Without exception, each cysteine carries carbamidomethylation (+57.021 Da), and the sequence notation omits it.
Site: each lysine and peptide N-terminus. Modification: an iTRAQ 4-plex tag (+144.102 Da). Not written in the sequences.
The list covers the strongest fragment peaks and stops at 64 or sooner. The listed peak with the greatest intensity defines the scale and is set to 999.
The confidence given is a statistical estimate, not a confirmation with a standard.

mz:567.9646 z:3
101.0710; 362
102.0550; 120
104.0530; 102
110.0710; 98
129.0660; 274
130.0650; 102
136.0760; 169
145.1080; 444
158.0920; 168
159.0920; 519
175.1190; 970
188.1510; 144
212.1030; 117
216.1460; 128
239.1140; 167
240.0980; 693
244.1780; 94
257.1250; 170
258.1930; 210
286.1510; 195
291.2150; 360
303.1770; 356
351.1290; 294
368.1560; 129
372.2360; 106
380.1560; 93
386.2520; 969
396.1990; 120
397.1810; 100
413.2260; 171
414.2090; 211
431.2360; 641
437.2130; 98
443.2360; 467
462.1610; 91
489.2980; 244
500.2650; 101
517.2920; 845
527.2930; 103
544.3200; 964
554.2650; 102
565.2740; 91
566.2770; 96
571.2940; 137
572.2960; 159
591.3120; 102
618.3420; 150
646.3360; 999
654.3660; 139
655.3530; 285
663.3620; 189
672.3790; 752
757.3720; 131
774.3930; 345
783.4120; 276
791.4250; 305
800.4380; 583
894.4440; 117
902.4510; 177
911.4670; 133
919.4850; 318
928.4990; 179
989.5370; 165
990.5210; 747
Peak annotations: y1 +R at 175.1190, y2 +Q at 303.1770, y3 +Q at 431.2360, y4 +L at 544.3200, y5 +Q at 672.3790, y6 +Q at 800.4380, y7 +Q at 928.4990, b1 +L at 258.1930, b2 +Q at 386.2520, b3 +M at 517.2920, b4 +E at 646.3360, b5 +Q at 774.3930, b6 +Q at 902.4510, y1-NH3 at 158.0920, y2-NH3 at 286.1510, y3-H2O at 413.2260, y3-NH3 at 414.2090, y4-NH3 at 527.2930, y5-NH3 at 655.3530, y6-NH3 at 783.4120, y7-NH3 at 911.4670, b3-NH3 at 500.2650, b5-NH3 at 757.3720, a3 at 489.2980, a4 at 618.3420, int. QQ at 257.1250, immonium Q at 101.0710, immonium E at 102.0550, immonium M at 104.0530, tag ion at 145.1080
Interpretation: LQMEQQQQLQQR
Reliability: 99%
Chemical formula: C67[13C]3H120N23[15N]O23S
Calculated mass: 1700.8750 Da
Backbone bonds with an ion: 11 of 11
Precursor neutral mass: 1700.872 Da
Residues the ladder does not order: none

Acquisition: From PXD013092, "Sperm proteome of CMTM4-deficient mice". Organism of origin: Mus musculus. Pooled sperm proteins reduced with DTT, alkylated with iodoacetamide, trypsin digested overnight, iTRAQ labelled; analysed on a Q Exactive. Recorded for this sample: material: sperm; itraq mix: Cmtm4 knockout and wild type. Protein digestion was performed with trypsin. Measured on Q Exactive.